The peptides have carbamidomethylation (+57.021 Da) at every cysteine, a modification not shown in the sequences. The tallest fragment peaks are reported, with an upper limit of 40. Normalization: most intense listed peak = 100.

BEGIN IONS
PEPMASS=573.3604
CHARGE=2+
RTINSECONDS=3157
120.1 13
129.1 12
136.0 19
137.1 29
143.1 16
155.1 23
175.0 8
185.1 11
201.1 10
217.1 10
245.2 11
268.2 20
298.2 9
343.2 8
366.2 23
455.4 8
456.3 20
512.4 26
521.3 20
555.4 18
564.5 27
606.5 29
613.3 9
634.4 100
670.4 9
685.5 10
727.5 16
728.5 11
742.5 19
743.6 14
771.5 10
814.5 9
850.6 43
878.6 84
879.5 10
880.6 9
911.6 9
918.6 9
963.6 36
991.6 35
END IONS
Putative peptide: R(+10)VPTGLPFIK(+8), 0.99
PTMs: a heavy SILAC label on R1 and a heavy SILAC label on K10; Chemical formula: C42[13C]12H90N8[15N]6O12; Calculated monoisotopic mass: 1144.7087 Da; Error: -2.2 ppm; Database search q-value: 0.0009; Species: Homo sapiens; Order taken from the database: R1-V2, P3-G5, P7-F8
Annotated peaks: immonium F = 120.1, y1-H2O = 137.1, y1 = 155.1, y2 = 268.2, y4 = 512.4, b5 = 521.3, p-H2O++ = 564.5, a6 = 606.5, b6 = 634.4, b8 = 878.6, b8 isotope = 879.5, y8 = 880.6, a9 = 963.6, b9 = 991.6

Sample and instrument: Sampled organism(s): Homo sapiens. Recorded for this sample: strain: HEK293 Flp-In T-REx; material: whole cell lysate; medium: SILAC DMEM high glucose with 10% dialyzed FBS; time: 72 h after siRNA transfection; silac mix: TRABD siRNA versus non-targeting siRNA. Enzyme used for proteolysis: trypsin. Spectra were acquired by HCD fragmentation; the instrument was Orbitrap Ascend. MS2 resolution: low (0.5 m/z tolerance).